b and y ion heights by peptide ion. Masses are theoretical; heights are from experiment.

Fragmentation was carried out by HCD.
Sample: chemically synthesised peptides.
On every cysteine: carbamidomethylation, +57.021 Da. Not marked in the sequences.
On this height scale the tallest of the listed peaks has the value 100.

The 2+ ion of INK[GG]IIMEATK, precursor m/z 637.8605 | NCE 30
1) (147.113) 37 [y1]
2) (228.134) 25 [b2]
3) (248.160) 24 [y2]
4) (319.198) 21 [y3]
5) (448.240) 17 [y4]
6) (470.272) 59 [b3]
7) (524.297) 51 [y8(2+)]
8) (579.281) 49 [y5]
9) (581.318) 77 [y9(2+)]
10) (583.356) 21 [b4]
11) (692.365) 100 [y6]
12) (805.449) 93 [y7]
13) (1047.587) 53 [y8]
14) (1161.630) 21 [y9]

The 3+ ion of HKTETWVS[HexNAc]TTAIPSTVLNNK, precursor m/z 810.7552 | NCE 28
1) (261.156) 1 [y2]
2) (375.199) 6 [y3]
3) (436.745) 19 [y8(2+)]
4) (488.283) 6 [y4]
5) (493.287) 2 [y9(2+)]
6) (587.351) 2 [y5]
7) (688.399) 4 [y6]
8) (723.349) 2 [b11(2+)]
9) (775.431) 5 [y7]
10) (779.891) 1 [b12(2+)]
11) (783.378) 3 [b6]
12) (872.484) 100 [y8]
13) (882.447) 12 [b7]
14) (985.568) 11 [y9]
15) (1056.605) 7 [y10]
16) (1157.652) 4 [y11]
17) (1172.558) 3 [b8]
18) (1258.700) 1 [y12]
19) (1558.775) 1 [b12]

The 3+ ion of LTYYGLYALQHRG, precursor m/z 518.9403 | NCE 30
1) (215.139) 49 [b2]
2) (232.140) 12 [y2]
3) (249.133) 2 [y4(2+)]
4) (305.675) 5 [y5(2+)]
5) (341.193) 8 [y6(2+)]
6) (369.199) 34 [y3]
7) (378.202) 2 [b3]
8) (422.725) 25 [y7(2+)]
9) (479.267) 14 [y8(2+)]
10) (497.258) 55 [y4]
11) (507.778) 77 [y9(2+)]
12) (589.309) 100 [y10(2+)]
13) (598.287) 2 [b5]
14) (610.342) 55 [y5]
15) (662.340) 4 [b11(2+)]
16) (670.841) 79 [y11(2+)]
17) (681.379) 75 [y6]
18) (711.371) 2 [b6]
19) (721.365) 43 [y12(2+)]
20) (844.442) 83 [y7]
21) (957.526) 13 [y8]
22) (1014.548) 55 [y9]
23) (1177.611) 16 [y10]

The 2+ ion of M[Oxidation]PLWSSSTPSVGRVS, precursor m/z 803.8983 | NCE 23
1) (245.095) 47 [b2]
2) (358.180) 67 [b3]
3) (418.241) 40 [y4]
4) (544.259) 60 [b4]
5) (631.291) 20 [b5]
6) (681.854) 20 [y13(2+)]
7) (701.394) 100 [y7]
8) (701.843) 27 [b13(2+)]
9) (718.323) 7 [b6]
10) (730.381) 13 [y14(2+)]
11) (751.377) 60 [b14(2+)]
12) (802.442) 20 [y8]
13) (889.474) 20 [y9]
14) (906.403) 13 [b8]
15) (976.506) 40 [y10]
16) (1063.538) 100 [y11]
17) (1249.617) 67 [y12]
18) (1362.701) 7 [y13]

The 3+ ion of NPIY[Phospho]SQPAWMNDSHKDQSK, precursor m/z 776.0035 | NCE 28
1) (212.103) 5 [b2]
2) (325.187) 24 [b3]
3) (362.203) 8 [y3]
4) (415.212) 8 [y7(2+)]
5) (477.230) 7 [y4]
6) (568.217) 8 [b4]
7) (595.267) 9 [y10(2+)]
8) (688.307) 9 [y11(2+)]
9) (772.352) 100 [y13(2+)]
10) (783.307) 9 [b6]
11) (879.897) 37 [y15(2+)]
12) (951.397) 11 [b8]
13) (1001.412) 73 [y16(2+)]
14) (1057.954) 8 [y17(2+)]
15) (1058.486) 45 [y9]

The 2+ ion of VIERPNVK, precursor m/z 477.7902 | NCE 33
1) (147.113) 43 [y1]
2) (213.160) 15 [b2]
3) (246.181) 8 [y2]
4) (355.203) 7 [b6(2+)]
5) (428.256) 26 [y7(2+)]
6) (457.277) 8 [y4]
7) (498.303) 8 [b4]
8) (613.378) 12 [y5]
9) (709.399) 62 [b6]
10) (742.421) 100 [y6]
11) (808.468) 25 [b7]
12) (855.505) 54 [y7]